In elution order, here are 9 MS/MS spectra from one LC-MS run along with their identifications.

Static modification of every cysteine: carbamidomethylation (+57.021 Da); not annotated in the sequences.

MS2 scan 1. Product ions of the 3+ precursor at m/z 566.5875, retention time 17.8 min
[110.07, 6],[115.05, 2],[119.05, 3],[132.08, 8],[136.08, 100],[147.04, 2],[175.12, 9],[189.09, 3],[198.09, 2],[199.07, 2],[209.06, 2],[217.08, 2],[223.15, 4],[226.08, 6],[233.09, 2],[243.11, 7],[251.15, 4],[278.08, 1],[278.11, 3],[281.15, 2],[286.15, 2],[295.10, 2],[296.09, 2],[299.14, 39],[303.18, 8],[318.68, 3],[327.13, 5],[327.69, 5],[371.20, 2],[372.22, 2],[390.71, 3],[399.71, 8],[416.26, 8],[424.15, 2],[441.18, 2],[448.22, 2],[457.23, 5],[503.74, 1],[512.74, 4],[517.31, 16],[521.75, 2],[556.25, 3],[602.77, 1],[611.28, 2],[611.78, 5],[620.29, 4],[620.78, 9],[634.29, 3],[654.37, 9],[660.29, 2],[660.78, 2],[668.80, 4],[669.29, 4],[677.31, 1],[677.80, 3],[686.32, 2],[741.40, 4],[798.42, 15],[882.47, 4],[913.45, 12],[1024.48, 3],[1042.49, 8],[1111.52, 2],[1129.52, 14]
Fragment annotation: [(110.07, "immonium H"), (136.08, "immonium Y"), (175.12, "y1"), (189.09, "internal-SE-CO"), (199.07, "internal-SE-H2O"), (217.08, "internal-SE"), (243.11, "internal-NQ"), (278.11, "internal-YN"), (286.15, "y2-NH3"), (299.14, "a2"), (303.18, "y2"), (318.68, "y5-H2O++"), (327.13, "b2"), (327.69, "y5++"), (371.20, "y6++"), (390.71, "y7-H2O++"), (399.71, "y7++"), (416.26, "y3"), (424.15, "b3-NH3"), (441.18, "b3"), (448.22, "y8-H2O++"), (457.23, "y8++"), (512.74, "y9-H2O++"), (517.31, "y4"), (521.75, "y9++"), (620.29, "y11-H2O++"), (620.78, "y11-NH3++"), (654.37, "y5"), (677.31, "y12-H2O++"), (677.80, "y12-NH3++"), (686.32, "y12++"), (741.40, "y6"), (798.42, "y7"), (913.45, "y8"), (1024.48, "y9-H2O"), (1042.49, "y9"), (1129.52, "y10")]
Likeliest peptide: YYNQSEDGSHTIQR (very strong)
Formula: C71H104N22O27

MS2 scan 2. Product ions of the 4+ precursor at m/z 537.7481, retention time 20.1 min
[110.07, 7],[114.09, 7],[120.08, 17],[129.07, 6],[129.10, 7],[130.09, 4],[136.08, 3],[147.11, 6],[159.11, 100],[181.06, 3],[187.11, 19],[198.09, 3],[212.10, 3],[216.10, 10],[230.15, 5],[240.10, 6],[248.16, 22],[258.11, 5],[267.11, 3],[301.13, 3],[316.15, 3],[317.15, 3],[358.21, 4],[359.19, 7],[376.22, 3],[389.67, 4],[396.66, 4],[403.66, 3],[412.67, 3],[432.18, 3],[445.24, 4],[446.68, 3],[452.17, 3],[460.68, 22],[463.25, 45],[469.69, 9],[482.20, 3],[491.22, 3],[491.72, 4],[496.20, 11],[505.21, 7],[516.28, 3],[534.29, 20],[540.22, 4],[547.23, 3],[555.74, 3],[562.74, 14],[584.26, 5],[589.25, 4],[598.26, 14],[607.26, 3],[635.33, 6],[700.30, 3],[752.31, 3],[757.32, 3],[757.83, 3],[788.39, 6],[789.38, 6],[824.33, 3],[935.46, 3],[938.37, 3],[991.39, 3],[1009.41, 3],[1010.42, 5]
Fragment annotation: [(110.07, "immonium H"), (120.08, "immonium F"), (129.10, "y1-H2O"), (130.09, "y1-NH3"), (136.08, "immonium Y"), (147.11, "y1"), (159.11, "a2"), (187.11, "b2"), (198.09, "internal-NT-H2O"), (216.10, "internal-NT"), (230.15, "y2-H2O"), (240.10, "internal-EQ-H2O"), (248.16, "y2"), (258.11, "internal-EQ"), (267.11, "internal-HE"), (301.13, "internal-YH"), (316.15, "b3"), (317.15, "internal-SQT"), (358.21, "y3-H2O"), (359.19, "y3-NH3"), (376.22, "y3"), (445.24, "y4-H2O"), (463.25, "y4"), (516.28, "y5-H2O"), (534.29, "y5"), (562.74, "b9++"), (589.25, "b10-H2O++"), (598.26, "b10++"), (635.33, "y6"), (700.30, "b12++"), (757.32, "b13++"), (757.83, "b13++ 13C"), (788.39, "y8-H2O"), (789.38, "y8-NH3"), (935.46, "y9-H2O"), (1010.42, "b8")]
Likeliest peptide: SVEQYHEHNAFGNTASQTK (very strong)
Formula: C91H134N28O33

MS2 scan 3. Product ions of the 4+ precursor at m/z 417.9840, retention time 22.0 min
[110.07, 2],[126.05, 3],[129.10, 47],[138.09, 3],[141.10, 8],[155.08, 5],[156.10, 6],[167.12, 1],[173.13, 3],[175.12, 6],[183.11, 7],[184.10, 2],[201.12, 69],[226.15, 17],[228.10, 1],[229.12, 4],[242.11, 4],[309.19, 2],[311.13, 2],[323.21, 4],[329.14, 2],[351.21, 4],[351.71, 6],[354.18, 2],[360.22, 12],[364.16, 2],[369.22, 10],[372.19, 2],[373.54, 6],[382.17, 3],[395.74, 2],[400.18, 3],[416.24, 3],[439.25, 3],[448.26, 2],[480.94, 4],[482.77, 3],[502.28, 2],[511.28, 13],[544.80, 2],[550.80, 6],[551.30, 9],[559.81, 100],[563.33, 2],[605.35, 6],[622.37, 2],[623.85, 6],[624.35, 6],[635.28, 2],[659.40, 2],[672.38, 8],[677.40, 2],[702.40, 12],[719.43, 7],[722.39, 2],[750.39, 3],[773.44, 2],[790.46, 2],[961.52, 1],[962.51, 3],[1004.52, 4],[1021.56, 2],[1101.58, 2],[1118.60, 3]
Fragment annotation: [(155.08, "internal-PG"), (175.12, "y1"), (201.12, "a2"), (226.15, "internal-PK"), (229.12, "b2"), (242.11, "internal-PGS"), (323.21, "internal-PPK"), (329.14, "internal-PGSS"), (351.21, "y3-H2O"), (351.71, "y6-NH3++"), (360.22, "y6++"), (369.22, "y3"), (373.54, "y11+++"), (395.74, "y7++"), (400.18, "internal-PGSSA"), (416.24, "y12+++"), (439.25, "y8++"), (480.94, "y14+++"), (482.77, "y9++"), (502.28, "y10-H2O++"), (511.28, "y10++"), (550.80, "y11-H2O++"), (551.30, "y11-NH3++"), (559.81, "y11++"), (605.35, "y5-NH3"), (622.37, "y5"), (623.85, "y12++"), (624.35, "y12++ 13C"), (672.38, "y13++"), (702.40, "y6-NH3"), (719.43, "y6"), (773.44, "y7-NH3"), (790.46, "y7"), (1004.52, "y10-NH3"), (1021.56, "y10"), (1101.58, "y11-NH3"), (1118.60, "y11")]
Likeliest peptide: DLPPKPGSSAPPRPPR (very strong)
Formula: C74H121N23O21

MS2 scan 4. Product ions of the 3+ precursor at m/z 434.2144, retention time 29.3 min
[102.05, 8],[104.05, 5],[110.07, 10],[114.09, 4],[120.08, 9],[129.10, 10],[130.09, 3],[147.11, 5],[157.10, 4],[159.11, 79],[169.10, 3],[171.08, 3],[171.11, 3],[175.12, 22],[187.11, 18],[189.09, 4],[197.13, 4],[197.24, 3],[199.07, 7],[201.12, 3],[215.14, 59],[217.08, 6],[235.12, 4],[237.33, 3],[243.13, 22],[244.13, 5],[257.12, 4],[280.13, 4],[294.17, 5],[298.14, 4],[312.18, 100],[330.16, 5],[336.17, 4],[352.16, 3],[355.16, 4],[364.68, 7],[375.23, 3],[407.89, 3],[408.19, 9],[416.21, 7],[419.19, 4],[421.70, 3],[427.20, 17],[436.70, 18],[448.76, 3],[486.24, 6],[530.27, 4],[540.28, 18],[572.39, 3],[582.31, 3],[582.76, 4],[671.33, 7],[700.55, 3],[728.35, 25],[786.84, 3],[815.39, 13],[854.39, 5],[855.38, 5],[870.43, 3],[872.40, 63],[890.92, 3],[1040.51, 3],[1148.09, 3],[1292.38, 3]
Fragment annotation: [(102.05, "immonium E"), (104.05, "immonium M"), (110.07, "immonium H"), (129.10, "internal-VG-CO"), (157.10, "internal-VG"), (159.11, "internal-SV-CO"), (169.10, "internal-SV-H2O"), (175.12, "y1"), (187.11, "internal-SV"), (189.09, "internal-ES-CO"), (199.07, "internal-ES-H2O"), (215.14, "a2"), (217.08, "internal-ES"), (243.13, "b2"), (244.13, "internal-SVG"), (294.17, "y2-H2O"), (312.18, "y2"), (330.16, "b3"), (336.17, "y5++"), (364.68, "y6++"), (408.19, "y7++"), (427.20, "y3"), (436.70, "y8++"), (486.24, "y9++"), (540.28, "y4"), (671.33, "y5"), (728.35, "y6"), (815.39, "y7"), (854.39, "y8-H2O"), (855.38, "y8-NH3"), (872.40, "y8")]
Likeliest peptide: LESVGSGMLDHR (very strong)
Formula: C53H89N17O19S

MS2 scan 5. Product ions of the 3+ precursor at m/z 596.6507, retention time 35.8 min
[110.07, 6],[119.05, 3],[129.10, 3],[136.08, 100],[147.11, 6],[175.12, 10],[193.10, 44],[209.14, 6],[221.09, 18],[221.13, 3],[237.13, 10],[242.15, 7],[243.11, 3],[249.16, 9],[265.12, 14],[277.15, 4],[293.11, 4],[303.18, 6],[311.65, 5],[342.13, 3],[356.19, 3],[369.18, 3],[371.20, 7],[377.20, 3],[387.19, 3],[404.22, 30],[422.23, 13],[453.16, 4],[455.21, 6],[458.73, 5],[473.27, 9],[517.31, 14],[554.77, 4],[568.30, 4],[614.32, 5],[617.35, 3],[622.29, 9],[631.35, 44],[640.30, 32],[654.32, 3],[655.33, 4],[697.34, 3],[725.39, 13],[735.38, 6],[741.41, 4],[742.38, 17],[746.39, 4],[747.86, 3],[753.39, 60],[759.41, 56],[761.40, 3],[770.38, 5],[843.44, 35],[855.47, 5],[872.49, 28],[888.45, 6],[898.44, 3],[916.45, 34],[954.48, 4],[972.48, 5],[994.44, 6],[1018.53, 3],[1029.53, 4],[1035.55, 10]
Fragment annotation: [(110.07, "immonium H"), (136.08, "immonium Y"), (175.12, "y1"), (209.14, "a2"), (237.13, "b2"), (242.15, "internal-LQ"), (243.11, "internal-QN"), (249.16, "internal-LY-CO"), (277.15, "internal-LY"), (303.18, "y2"), (311.65, "b7-H2O++"), (356.19, "internal-LQN"), (371.20, "y6-H2O++"), (377.20, "b8++"), (404.22, "y3"), (458.73, "b9++"), (517.31, "y4"), (614.32, "y5-NH3"), (622.29, "b7-H2O"), (631.35, "y5"), (640.30, "b7"), (725.39, "a8"), (735.38, "b8-H2O"), (742.38, "y6-NH3"), (753.39, "b8"), (759.41, "y6"), (855.47, "y7-NH3"), (872.49, "y7"), (888.45, "a9"), (898.44, "b9-H2O"), (916.45, "b9"), (1018.53, "y8-NH3"), (1029.53, "b10"), (1035.55, "y8")]
Likeliest peptide: HVATSSGLYLQNITQR (very strong)
Formula: C77H126N24O25

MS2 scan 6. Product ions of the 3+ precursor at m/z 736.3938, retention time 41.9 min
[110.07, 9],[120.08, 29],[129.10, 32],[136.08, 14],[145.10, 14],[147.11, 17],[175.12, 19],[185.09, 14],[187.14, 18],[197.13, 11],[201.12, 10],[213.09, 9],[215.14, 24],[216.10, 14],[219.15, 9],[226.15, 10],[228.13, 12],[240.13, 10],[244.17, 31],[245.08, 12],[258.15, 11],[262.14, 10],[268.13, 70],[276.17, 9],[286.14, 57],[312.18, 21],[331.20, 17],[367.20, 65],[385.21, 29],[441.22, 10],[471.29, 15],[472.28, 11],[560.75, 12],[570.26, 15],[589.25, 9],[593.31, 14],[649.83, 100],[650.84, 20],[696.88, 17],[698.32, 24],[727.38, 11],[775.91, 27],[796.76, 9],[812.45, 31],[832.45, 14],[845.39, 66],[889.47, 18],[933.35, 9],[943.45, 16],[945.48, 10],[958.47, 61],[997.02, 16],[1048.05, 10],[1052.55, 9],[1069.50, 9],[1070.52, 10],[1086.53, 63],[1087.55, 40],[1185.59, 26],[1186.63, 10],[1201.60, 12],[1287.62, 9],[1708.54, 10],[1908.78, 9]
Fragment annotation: [(120.08, "immonium F"), (129.10, "y1-H2O"), (136.08, "immonium Y"), (147.11, "y1"), (187.14, "a2"), (197.13, "b2-H2O"), (215.14, "b2"), (226.15, "y2-H2O"), (244.17, "y2"), (331.20, "y3"), (775.91, "y14++"), (812.45, "y8"), (832.45, "y15++"), (997.02, "y18++")]
Likeliest peptide: LTSQNLYSNVFKPADVVSPK (strong)
Formula: C100H159N25O31

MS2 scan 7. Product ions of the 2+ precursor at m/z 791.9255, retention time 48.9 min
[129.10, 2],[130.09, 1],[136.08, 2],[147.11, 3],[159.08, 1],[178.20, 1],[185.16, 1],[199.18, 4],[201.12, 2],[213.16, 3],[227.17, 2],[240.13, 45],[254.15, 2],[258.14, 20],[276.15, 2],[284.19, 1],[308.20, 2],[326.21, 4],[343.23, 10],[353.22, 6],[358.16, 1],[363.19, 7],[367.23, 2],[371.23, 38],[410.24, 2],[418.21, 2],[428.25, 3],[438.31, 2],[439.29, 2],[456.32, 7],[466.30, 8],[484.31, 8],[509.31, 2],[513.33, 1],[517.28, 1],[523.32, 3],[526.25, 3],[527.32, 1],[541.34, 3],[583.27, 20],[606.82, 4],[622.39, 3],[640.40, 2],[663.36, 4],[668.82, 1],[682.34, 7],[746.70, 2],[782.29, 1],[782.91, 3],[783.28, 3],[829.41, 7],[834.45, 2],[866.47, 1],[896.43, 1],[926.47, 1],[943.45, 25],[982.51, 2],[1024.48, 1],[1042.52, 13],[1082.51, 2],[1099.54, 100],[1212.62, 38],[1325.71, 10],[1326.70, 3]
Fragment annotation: [(129.10, "y1-H2O"), (130.09, "y1-NH3"), (136.08, "immonium Y"), (147.11, "y1"), (159.08, "b2"), (185.16, "internal-VL-CO"), (199.18, "internal-LI-CO"), (201.12, "internal-TV"), (213.16, "internal-VL"), (227.17, "internal-LI"), (240.13, "b3-H2O"), (258.14, "b3"), (276.15, "y2"), (284.19, "internal-LIG"), (343.23, "a4"), (353.22, "b4-H2O"), (363.19, "y3"), (371.23, "b4"), (418.21, "internal-GVNF"), (456.32, "a5"), (466.30, "b5-H2O"), (484.31, "b5"), (523.32, "b6-H2O"), (526.25, "y4"), (541.34, "b6"), (583.27, "y5"), (606.82, "y11++"), (622.39, "b7-H2O"), (640.40, "b7"), (663.36, "y12++"), (682.34, "y6"), (829.41, "y7"), (943.45, "y8"), (1042.52, "y9"), (1082.51, "y10-NH3"), (1099.54, "y10"), (1212.62, "y11"), (1325.71, "y12")]
Likeliest peptide: GTVLIGVNFVGYSEK (very strong)
Formula: C73H115N17O22

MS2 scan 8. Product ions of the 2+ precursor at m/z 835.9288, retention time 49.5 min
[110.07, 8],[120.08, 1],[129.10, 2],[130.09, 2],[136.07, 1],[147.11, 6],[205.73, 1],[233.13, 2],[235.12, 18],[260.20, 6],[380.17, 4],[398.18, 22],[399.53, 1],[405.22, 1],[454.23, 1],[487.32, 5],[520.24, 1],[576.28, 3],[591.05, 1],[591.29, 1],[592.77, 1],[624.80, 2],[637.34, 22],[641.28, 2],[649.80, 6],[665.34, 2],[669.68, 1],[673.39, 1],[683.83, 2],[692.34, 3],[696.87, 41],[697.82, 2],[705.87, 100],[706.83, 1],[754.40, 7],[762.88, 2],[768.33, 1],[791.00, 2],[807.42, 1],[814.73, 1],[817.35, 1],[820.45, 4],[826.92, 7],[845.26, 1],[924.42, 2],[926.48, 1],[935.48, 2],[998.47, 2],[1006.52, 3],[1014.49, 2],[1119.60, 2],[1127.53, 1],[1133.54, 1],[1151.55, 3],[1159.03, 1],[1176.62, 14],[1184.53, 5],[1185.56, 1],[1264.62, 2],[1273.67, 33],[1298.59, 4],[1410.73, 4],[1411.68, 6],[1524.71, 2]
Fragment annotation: [(110.07, "immonium H"), (120.08, "immonium F"), (129.10, "y1-H2O"), (130.09, "y1-NH3"), (136.07, "immonium Y"), (147.11, "y1"), (233.13, "a2"), (235.12, "internal-PH"), (260.20, "y2"), (380.17, "b3-H2O"), (398.18, "b3"), (405.22, "internal-HPGL"), (454.23, "internal-PGLAD"), (487.32, "y4"), (592.77, "b11++"), (637.34, "y12++"), (641.28, "b12-NH3++"), (649.80, "b12++"), (665.34, "b6"), (673.39, "y6"), (696.87, "y13-H2O++"), (697.82, "b13-NH3++"), (705.87, "y13++"), (754.40, "y14++"), (762.88, "b14++"), (820.45, "y7"), (826.92, "prec-H2O++"), (935.48, "y8"), (998.47, "b9"), (1006.52, "y9"), (1119.60, "y10"), (1176.62, "y11"), (1184.53, "b11"), (1273.67, "y12"), (1298.59, "b12"), (1410.73, "y13")]
Likeliest peptide: YPHPGLADFADNLIK (very strong)
Formula: C78H115N19O22

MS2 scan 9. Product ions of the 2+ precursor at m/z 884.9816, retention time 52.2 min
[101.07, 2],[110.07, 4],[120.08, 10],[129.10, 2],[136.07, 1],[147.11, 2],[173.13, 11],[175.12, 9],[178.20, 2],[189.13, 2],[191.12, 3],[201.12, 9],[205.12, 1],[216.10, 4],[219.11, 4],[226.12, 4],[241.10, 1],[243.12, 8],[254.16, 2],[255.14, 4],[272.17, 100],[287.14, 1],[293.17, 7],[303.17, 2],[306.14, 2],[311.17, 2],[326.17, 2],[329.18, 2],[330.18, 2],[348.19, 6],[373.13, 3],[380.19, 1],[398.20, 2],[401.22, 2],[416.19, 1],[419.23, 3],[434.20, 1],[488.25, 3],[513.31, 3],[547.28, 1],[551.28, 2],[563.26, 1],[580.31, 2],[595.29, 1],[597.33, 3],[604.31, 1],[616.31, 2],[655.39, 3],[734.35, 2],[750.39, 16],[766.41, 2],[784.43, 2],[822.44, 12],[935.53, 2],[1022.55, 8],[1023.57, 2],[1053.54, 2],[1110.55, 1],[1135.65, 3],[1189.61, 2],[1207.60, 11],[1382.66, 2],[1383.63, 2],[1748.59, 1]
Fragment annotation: [(101.07, "immonium Q"), (120.08, "immonium F"), (173.13, "a2"), (175.12, "y1"), (191.12, "internal-FA-CO"), (201.12, "b2"), (216.10, "internal-SQ"), (219.11, "internal-FA"), (226.12, "internal-PQ"), (254.16, "y2-H2O"), (255.14, "y2-NH3"), (272.17, "y2"), (287.14, "internal-ASQ"), (306.14, "internal-FAS"), (326.17, "internal-PLD"), (329.18, "internal-SQL"), (330.18, "b3-H2O"), (348.19, "b3"), (401.22, "b4-H2O"), (419.23, "b4"), (434.20, "internal-FASQ"), (488.25, "b5-H2O"), (551.28, "internal-PQPLD"), (580.31, "y5-NH3"), (597.33, "y5"), (616.31, "b6-H2O"), (822.44, "y7"), (935.53, "y8"), (1022.55, "y9"), (1135.65, "y10")]
Likeliest peptide: SIFASQLSLPQPLDPR (very strong)
Formula: C80H129N21O24

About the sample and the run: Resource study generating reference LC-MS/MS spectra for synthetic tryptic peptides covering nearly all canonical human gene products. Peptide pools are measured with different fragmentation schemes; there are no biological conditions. Experimental condition: run type: standard. Fragmented using HCD. These are synthetic peptides, not a digest.